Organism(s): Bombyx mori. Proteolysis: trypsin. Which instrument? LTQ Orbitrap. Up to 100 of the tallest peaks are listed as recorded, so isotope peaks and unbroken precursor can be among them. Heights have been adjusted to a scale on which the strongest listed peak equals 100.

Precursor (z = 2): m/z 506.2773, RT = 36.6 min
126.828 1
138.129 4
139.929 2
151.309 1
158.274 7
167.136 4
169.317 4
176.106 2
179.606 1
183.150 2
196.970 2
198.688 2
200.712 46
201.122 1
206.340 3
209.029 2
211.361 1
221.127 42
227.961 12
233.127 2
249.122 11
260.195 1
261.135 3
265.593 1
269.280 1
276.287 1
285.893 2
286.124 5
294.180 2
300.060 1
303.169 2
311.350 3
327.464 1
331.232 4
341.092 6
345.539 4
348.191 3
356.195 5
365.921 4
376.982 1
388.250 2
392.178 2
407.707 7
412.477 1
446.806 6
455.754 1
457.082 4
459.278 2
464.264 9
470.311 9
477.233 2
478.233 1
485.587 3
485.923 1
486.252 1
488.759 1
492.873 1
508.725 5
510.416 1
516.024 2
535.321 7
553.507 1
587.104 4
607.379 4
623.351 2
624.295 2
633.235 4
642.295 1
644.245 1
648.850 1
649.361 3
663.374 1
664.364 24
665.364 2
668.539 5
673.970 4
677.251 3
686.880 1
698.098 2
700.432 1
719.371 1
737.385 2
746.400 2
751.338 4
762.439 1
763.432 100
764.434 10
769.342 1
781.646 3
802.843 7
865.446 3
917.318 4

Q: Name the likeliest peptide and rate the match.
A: {"TFVQ(+0.98)FLQK": 0.99}

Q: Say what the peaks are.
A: 221.127: a2, 249.122: b2, 348.191: b3, 388.250: y3, 455.754: y7^2+, 477.233: b4, 478.233: b4 isotope, 535.321: y4, 624.295: b5, 664.364: y5, 665.364: y5 isotope, 719.371: b6-H2O, 737.385: b6, 746.400: y6-NH3, 763.432: y6, 764.434: y6 isotope, 865.446: b7

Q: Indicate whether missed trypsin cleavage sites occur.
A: Missed cleavages: none.

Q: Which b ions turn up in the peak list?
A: b2, b3, b4, b5, b6 and b7.

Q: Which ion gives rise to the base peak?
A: m/z 763.432 is assigned as y6, that is, the last 6 residues (VQFLQK), charge 1+.